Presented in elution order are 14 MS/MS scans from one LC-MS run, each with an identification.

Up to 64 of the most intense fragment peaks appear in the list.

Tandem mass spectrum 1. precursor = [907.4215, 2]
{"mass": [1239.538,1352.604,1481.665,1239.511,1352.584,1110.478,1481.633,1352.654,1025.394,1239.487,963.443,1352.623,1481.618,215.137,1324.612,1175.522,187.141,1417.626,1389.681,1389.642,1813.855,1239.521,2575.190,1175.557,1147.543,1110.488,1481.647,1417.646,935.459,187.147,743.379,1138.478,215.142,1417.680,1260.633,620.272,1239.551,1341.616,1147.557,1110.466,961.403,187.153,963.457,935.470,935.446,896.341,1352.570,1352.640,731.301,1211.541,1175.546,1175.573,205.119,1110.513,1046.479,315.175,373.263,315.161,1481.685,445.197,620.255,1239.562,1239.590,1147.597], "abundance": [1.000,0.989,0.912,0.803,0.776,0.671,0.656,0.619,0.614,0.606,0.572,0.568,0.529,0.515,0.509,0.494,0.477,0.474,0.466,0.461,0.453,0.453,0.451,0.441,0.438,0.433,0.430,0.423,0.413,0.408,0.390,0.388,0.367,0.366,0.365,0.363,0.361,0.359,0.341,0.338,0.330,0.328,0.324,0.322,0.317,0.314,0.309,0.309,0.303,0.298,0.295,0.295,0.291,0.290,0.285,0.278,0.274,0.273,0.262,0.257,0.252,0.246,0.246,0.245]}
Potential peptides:
1. TLEENRGYM[Oxidation]EIEQSV	99%
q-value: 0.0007
Protein match: Keratinocyte-associated transmembrane protein 2 (KCT2, Q8NC54)
Observed mass: 1812.828 Da
Explained peaks:
- a2+, 187.147
- y2+, 205.119
- b2+, 215.137
- y4-NH3+, 445.197
- b10++, 620.272
- a8+, 935.459
- b8+, 963.457
- b9+, 1110.488
- a10+, 1211.541
- b10+, 1239.538
- y11+, 1341.616
- b11+, 1352.623
- b12+, 1481.665

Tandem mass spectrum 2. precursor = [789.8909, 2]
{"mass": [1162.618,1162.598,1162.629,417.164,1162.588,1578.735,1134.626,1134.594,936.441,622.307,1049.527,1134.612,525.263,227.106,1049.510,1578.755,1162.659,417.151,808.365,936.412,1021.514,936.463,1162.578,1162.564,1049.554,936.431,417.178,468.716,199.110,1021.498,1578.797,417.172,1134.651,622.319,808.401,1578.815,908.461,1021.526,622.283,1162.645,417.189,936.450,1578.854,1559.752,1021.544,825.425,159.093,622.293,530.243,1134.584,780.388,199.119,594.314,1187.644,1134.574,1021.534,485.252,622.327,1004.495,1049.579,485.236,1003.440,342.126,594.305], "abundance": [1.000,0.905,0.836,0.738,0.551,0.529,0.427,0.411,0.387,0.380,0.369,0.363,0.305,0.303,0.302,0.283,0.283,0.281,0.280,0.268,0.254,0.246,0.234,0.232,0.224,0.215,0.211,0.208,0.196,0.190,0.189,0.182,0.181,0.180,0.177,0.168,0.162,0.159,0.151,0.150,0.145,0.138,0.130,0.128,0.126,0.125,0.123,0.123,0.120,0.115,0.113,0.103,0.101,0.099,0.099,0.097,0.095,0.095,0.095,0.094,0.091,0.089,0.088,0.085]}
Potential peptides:
1. REAQHWQLLPEDG	99%
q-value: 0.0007
Protein match: Semaphorin-7A (SEMA7A, O75326)
Observed mass: 1577.767 Da
Explained peaks:
- immonium W, 159.093
- y4+, 417.164
- b7++, 468.716
- b4+, 485.252
- b8++, 525.263
- y5+, 530.243
- a5+, 594.314
- b5+, 622.307
- a6+, 780.388
- b6+, 808.401
- b7+, 936.441
- a8+, 1021.534
- b8+, 1049.527
- a9+, 1134.612
- b9+, 1162.618

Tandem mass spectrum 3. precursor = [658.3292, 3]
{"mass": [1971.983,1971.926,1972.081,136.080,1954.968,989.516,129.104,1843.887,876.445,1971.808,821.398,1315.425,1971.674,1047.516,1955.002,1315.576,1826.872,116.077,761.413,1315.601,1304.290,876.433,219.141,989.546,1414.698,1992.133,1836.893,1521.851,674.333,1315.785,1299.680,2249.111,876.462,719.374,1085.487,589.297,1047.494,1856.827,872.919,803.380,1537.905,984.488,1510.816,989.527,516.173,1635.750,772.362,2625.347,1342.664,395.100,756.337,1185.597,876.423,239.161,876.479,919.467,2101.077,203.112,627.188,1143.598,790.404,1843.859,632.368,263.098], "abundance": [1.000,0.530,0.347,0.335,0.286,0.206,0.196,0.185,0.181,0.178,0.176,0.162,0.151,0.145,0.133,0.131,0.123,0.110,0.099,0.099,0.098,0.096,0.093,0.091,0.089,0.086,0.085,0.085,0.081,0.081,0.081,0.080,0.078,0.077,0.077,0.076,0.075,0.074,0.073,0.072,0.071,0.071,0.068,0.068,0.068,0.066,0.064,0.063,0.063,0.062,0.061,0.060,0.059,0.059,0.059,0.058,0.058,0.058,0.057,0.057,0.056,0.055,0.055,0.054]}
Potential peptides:
1. KTSLEDFYLDEERTVK	90%
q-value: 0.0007
Protein match: Pigment epithelium-derived factor (SERPINF1, Q95121)
Observed mass: 1971.966 Da
Explained peaks:
- y5+, 632.368
- b6+, 674.333
- y6+, 761.413
- y12++, 772.362
- b7-H2O+, 803.380
- b7+, 821.398
- y7+, 876.445
- y8+, 989.527
- y10+, 1299.680
- y11+, 1414.698
- b15+, 1826.872

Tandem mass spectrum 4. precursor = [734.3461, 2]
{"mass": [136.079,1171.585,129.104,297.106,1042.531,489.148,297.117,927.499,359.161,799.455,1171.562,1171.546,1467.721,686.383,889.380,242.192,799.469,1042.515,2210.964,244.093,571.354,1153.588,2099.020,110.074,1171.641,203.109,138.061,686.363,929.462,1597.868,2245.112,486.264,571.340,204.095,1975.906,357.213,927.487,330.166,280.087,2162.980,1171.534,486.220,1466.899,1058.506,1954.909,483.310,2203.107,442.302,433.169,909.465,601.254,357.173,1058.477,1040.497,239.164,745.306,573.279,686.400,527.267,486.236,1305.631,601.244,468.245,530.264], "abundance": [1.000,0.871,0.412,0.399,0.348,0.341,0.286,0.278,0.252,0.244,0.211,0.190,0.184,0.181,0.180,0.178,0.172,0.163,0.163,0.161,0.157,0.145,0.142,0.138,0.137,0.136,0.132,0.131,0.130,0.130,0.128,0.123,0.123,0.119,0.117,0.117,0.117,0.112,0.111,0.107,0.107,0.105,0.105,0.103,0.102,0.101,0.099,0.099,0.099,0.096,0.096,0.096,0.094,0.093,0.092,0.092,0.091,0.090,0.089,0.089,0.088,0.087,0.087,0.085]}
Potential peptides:
1. IKSLEDLQDEYD	99%
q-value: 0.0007
Protein match: Signal transducer and activator of transcription 1-alpha/beta (STAT1, P42224)
Observed mass: 1466.678 Da
Explained peaks:
- y2+, 297.106
- int. SLE, 330.166
- int. DLQ, 357.173
- b4+, 442.302
- b5+, 571.340
- b6+, 686.363
- b7+, 799.455
- b8+, 927.499
- b9+, 1042.531
- b10-H2O+, 1153.588
- b10+, 1171.585

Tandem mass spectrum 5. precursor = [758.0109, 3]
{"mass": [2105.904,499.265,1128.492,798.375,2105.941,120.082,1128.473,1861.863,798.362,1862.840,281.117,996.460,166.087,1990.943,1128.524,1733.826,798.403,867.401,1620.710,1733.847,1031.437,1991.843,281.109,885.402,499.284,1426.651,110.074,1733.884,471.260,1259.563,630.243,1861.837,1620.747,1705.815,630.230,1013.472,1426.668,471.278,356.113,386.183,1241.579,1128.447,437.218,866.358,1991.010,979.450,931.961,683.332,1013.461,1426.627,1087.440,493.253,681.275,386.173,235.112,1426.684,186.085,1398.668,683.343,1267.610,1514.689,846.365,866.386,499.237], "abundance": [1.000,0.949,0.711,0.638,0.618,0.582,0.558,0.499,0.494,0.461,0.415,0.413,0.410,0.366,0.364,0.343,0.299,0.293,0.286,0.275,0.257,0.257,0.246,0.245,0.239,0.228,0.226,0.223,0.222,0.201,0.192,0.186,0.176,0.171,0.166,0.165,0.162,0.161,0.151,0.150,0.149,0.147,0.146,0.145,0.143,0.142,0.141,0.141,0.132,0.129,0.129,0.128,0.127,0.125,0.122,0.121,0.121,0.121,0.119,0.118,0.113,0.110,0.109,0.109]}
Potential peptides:
1. DRNLPSDSQDLGQHGLEEDF	99%
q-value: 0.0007
Protein match: Serglycin (SRGN, P10124)
Observed mass: 2271.011 Da
Explained peaks:
- immonium H, 110.074
- immonium F, 120.082
- y1+, 166.087
- y2+, 281.117
- b3+, 386.183
- int. HGLE, 437.218
- b4+, 499.265
- b6+, 683.343
- b7+, 798.375
- y7+, 846.365
- b16++, 867.401
- b8+, 885.402
- b18++, 996.460
- b9+, 1013.461
- y9+, 1031.437
- b10+, 1128.492
- b11+, 1241.579
- y11+, 1259.563
- a13+, 1398.668
- b13+, 1426.651
- b15+, 1620.747
- b16+, 1733.826
- b17+, 1862.840

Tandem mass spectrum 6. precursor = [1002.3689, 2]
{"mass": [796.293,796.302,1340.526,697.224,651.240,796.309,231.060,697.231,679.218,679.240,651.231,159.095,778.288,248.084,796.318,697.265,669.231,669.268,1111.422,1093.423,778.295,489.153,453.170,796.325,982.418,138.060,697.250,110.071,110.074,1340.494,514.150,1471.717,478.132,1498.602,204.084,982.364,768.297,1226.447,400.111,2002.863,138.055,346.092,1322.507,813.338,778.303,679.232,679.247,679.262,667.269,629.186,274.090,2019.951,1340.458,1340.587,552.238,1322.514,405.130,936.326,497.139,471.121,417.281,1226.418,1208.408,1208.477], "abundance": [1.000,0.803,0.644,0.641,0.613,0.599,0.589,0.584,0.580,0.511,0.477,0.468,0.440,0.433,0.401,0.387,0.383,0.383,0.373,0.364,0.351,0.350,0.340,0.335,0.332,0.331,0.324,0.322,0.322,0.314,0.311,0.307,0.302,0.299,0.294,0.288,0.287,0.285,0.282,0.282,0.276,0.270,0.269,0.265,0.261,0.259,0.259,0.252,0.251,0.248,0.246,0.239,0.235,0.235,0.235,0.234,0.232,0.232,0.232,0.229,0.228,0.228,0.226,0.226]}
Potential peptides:
1. EDEDAHVWEDNWDDDN	99%
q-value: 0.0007
Protein match: 26S proteasome complex subunit SEM1 (SEM1, P60896)
Observed mass: 2002.723 Da
Explained peaks:
- immonium H, 110.071
- y2-NH3+, 231.060
- y2+, 248.084
- y3-NH3+, 346.092
- int. EDAH, 453.170
- y4+, 478.132
- b4+, 489.153
- b6-H2O+, 679.232
- b6+, 697.250
- b7-H2O+, 778.303
- b7+, 796.309
- b15++, 936.326
- b9-H2O+, 1093.423
- b9+, 1111.422
- y9+, 1208.408
- b10+, 1226.447
- b11-H2O+, 1322.507
- b11+, 1340.494

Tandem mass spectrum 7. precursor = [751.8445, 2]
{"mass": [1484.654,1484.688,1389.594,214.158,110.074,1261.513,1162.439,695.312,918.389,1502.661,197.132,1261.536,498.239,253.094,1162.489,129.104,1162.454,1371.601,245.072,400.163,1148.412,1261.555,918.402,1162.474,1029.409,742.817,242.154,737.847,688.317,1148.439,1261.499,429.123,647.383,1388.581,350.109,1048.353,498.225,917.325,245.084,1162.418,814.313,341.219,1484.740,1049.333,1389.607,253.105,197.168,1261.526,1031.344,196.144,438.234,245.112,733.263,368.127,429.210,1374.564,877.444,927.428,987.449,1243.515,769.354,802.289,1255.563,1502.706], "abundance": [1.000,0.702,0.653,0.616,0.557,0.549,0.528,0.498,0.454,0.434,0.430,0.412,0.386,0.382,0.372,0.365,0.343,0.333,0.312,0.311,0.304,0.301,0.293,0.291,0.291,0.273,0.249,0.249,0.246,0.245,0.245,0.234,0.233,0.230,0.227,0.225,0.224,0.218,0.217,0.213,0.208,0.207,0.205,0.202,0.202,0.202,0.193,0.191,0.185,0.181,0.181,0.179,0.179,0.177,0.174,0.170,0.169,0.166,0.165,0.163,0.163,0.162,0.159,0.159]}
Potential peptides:
1. QLVDESDAFHDNL	90%
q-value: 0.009
Protein match: Serglycin (SRGN, P10124)
Observed mass: 1501.674 Da
Explained peaks:
- immonium H, 110.074
- a2+, 214.158
- b2+, 242.154
- b3+, 341.219
- int. FHD, 400.163
- b4-H2O+, 438.234
- y4+, 498.225
- y8+, 918.389
- b9-H2O+, 987.449
- y9-H2O+, 1029.409
- y10+, 1162.474
- y11-H2O+, 1243.515
- y11+, 1261.536
- b12+, 1371.601

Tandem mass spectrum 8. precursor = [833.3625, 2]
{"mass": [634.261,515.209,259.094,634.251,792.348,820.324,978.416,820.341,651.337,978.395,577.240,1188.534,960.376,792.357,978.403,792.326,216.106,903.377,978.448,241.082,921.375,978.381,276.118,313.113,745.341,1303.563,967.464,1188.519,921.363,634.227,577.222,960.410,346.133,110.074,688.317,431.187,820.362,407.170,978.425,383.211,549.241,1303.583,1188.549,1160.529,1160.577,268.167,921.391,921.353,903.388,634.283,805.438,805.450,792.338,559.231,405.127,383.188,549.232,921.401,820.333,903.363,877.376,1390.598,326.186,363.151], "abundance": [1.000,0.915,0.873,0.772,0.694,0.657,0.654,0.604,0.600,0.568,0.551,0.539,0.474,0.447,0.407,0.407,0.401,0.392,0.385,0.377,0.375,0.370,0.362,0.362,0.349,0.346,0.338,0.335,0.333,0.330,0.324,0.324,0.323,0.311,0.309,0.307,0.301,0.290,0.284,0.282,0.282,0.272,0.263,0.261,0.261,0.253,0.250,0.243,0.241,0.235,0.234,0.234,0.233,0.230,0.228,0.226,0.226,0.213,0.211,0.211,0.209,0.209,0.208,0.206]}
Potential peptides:
1. [Gln->pyro-Glu]-QGPSSHGWTGPLDSQE	99%
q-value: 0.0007
Protein match: Proline-rich transmembrane protein 3 (PRRT3, Q5FWE3)
Observed mass: 1664.710 Da
Explained peaks:
- immonium H, 110.074
- y2-NH3+, 259.094
- int. GPL, 268.167
- y2+, 276.118
- y3+, 363.151
- a6+, 549.241
- b6-H2O+, 559.231
- b6+, 577.240
- b7+, 634.261
- y6+, 688.317
- y7+, 745.341
- a8+, 792.348
- b8+, 820.341
- b9-H2O+, 903.377
- b9+, 921.391
- b10-H2O+, 960.410
- b10+, 978.403
- b12+, 1188.549
- b13+, 1303.563
- b14+, 1390.598

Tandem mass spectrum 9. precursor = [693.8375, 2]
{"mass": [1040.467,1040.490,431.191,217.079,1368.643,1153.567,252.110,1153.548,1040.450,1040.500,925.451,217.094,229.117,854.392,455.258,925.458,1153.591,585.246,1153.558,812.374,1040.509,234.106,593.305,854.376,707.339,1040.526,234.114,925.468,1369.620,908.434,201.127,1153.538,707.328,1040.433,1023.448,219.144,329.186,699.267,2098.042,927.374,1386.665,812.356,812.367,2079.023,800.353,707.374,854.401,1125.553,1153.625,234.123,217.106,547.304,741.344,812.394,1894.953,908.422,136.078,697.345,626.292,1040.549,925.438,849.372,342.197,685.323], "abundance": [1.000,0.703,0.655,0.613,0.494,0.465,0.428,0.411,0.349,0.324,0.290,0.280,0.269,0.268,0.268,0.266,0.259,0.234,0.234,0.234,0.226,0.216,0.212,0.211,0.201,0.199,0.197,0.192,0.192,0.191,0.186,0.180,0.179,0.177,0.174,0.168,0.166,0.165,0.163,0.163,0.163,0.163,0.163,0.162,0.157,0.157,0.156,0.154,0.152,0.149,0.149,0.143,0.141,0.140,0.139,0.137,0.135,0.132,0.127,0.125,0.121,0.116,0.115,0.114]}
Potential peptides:
1. IDLNHNFADLNT	99%
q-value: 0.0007
Protein match: Probable carboxypeptidase X1 (CPXM1, Q96SM3)
Observed mass: 1385.660 Da
Explained peaks:
- a2+, 201.127
- y2-NH3+, 217.079
- b2+, 229.117
- y2+, 234.106
- y3-H2O+, 329.186
- b3+, 342.197
- b5+, 593.305
- p-NH3++, 685.323
- b6+, 707.339
- b7+, 854.401
- b8-NH3+, 908.422
- b8+, 925.451
- b9-NH3+, 1023.448
- b9+, 1040.490
- b10+, 1153.567
- p+, 1386.665

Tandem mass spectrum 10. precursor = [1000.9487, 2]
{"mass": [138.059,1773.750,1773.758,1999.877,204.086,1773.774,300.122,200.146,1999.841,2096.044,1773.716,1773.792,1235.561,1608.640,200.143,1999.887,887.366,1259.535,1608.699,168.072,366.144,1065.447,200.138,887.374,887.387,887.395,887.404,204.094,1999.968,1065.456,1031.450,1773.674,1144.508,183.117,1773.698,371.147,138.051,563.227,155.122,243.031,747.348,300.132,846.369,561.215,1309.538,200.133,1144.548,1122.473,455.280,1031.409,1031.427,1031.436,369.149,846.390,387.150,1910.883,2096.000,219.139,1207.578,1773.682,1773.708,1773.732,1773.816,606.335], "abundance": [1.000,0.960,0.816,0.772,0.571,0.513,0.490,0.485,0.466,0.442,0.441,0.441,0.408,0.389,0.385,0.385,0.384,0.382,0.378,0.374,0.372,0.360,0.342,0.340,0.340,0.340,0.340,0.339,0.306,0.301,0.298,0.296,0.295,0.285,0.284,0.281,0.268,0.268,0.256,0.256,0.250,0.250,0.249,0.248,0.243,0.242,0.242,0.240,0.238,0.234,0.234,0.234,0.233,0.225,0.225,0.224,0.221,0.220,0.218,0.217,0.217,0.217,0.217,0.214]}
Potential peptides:
1. NLPSDSQDLGQHGLEEDF	90%
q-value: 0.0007
Protein match: Serglycin (SRGN, P10124)
Observed mass: 1999.883 Da
Explained peaks:
- a2+, 200.138
- y7+, 846.369
- y16++, 887.387
- y9+, 1031.436
- y10+, 1144.508
- y11+, 1259.535
- y16+, 1773.758

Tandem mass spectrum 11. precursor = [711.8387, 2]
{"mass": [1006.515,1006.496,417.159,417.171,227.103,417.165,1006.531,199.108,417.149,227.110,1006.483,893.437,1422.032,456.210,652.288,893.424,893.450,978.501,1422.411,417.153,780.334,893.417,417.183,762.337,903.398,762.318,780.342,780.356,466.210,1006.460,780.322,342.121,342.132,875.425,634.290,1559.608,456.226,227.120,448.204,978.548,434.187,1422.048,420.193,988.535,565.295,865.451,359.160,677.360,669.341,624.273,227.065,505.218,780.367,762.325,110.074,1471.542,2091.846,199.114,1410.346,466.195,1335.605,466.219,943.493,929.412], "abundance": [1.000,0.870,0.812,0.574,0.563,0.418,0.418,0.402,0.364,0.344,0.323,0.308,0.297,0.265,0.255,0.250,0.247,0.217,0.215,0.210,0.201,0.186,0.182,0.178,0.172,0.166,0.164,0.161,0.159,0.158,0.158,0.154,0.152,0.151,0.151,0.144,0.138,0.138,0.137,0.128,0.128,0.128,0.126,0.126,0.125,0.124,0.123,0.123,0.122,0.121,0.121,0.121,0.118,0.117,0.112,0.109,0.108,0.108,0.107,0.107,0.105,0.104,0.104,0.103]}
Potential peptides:
1. EAQHWQLLPEDG	90%
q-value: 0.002
Protein match: Semaphorin-7A (SEMA7A, O75326)
Observed mass: 1421.663 Da
Explained peaks:
- immonium H, 110.074
- int. PED, 342.132
- y4+, 417.159
- b4+, 466.210
- b5+, 652.288
- b6-H2O+, 762.337
- b6+, 780.342
- b7-H2O+, 875.425
- b7+, 893.424
- b8+, 1006.515

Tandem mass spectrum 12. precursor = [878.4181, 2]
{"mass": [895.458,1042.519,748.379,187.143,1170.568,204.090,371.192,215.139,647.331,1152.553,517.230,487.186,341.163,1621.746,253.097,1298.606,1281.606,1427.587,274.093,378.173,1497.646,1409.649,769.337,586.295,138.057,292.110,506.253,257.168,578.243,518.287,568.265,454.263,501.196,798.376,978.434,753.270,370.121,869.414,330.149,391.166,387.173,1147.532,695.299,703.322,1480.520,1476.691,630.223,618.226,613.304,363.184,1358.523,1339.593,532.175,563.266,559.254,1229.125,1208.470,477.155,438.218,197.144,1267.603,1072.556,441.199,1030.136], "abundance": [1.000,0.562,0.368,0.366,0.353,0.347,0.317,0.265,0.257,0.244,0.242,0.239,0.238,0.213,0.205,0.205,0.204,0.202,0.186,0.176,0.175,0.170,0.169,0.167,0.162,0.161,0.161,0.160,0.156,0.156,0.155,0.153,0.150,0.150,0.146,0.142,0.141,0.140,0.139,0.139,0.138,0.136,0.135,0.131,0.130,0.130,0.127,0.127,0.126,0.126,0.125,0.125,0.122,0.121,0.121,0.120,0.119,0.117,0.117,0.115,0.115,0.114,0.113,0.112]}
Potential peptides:
1. TLDQQQFFTEEELK	90%
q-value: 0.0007
Protein match: Nucleobindin-2 (NUCB2, P80303)
Observed mass: 1754.822 Da
Explained peaks:
- a2+, 187.143
- b2+, 215.139
- b4-NH3+, 441.199
- y4+, 518.287
- b5-H2O+, 568.265
- b5+, 586.295
- y5+, 647.331
- y6+, 748.379
- p-H2O++, 869.414
- y7+, 895.458
- y8+, 1042.519
- y9-H2O+, 1152.553
- y9+, 1170.568
- y10-NH3+, 1281.606
- y10+, 1298.606
- y11-NH3+, 1409.649

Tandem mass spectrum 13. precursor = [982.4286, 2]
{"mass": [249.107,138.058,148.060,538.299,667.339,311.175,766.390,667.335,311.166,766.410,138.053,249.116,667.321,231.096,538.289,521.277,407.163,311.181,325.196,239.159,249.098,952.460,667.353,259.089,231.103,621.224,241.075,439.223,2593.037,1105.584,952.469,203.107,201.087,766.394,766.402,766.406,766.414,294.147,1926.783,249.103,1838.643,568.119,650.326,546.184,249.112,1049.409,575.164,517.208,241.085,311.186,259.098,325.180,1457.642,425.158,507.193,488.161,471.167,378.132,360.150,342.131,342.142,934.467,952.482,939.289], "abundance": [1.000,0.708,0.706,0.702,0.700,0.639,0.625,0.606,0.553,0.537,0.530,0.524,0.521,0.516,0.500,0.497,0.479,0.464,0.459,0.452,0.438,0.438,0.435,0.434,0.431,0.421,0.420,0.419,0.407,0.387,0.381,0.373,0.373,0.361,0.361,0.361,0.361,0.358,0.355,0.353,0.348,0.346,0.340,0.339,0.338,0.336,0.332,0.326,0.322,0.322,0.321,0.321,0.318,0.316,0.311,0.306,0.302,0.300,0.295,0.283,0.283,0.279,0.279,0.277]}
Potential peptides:
1. NPVQVEVGEFDDGAEETE	99%
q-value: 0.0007
Protein match: SPARC (SPARC, P09486)
Observed mass: 1962.843 Da
Explained peaks:
- y1+, 148.060
- y2-H2O+, 231.096
- y2+, 249.107
- b3-NH3+, 294.147
- b3+, 311.175
- b4+, 439.223
- y4+, 507.193
- b5-NH3+, 521.277
- b5+, 538.299
- b6+, 667.339
- b7+, 766.410
- b9-H2O+, 934.467
- b9+, 952.469
- b14+, 1457.642

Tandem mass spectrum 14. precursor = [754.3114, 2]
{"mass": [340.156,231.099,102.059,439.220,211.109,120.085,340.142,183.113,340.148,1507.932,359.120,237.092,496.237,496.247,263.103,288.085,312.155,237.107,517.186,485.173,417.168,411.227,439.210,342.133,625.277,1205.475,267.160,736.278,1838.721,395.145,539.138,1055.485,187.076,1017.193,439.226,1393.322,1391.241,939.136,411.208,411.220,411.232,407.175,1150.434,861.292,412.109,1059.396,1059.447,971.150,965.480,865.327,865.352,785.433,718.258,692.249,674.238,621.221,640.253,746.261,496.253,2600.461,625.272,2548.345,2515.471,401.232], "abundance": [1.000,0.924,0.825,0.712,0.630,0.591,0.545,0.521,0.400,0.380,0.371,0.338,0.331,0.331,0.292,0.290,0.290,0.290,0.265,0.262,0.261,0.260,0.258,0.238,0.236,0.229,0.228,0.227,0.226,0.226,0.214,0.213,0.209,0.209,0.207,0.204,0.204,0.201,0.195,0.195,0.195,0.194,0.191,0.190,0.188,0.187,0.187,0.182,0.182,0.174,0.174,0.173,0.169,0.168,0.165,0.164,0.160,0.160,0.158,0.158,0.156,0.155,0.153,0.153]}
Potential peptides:
1. [Gln->pyro-Glu]-QVEVGEFDDGAEET	90%
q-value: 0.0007
Protein match: SPARC (SPARC, P09486)
Observed mass: 1506.608 Da
Explained peaks:
- a2+, 183.113
- b2+, 211.109
- y2-H2O+, 231.099
- a3+, 312.155
- b3+, 340.148
- int. DDGA, 359.120
- a4+, 411.220
- b4+, 439.220
- b5+, 496.237
- b6+, 625.277
- y7-H2O+, 718.258
- y8-H2O+, 865.327
- b10+, 1059.447
- y11-H2O+, 1150.434

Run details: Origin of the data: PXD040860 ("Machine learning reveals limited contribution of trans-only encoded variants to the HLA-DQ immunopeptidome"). Species sampled: Homo sapiens. Experimental condition: run type: fraction series; strain: IHW09084; material: HLA-homozygous B lymphoblastoid cells; medium: RPMI with 15% fetal bovine serum and sodium pyruvate; extract: HLA-DQ-bound peptides (SPVL3 antibody affinity eluate); fraction: RP-HPLC fraction 21. Was there a digestion step? No, the peptides were measured without protease treatment. Note that the instrument was TripleTOF 5600.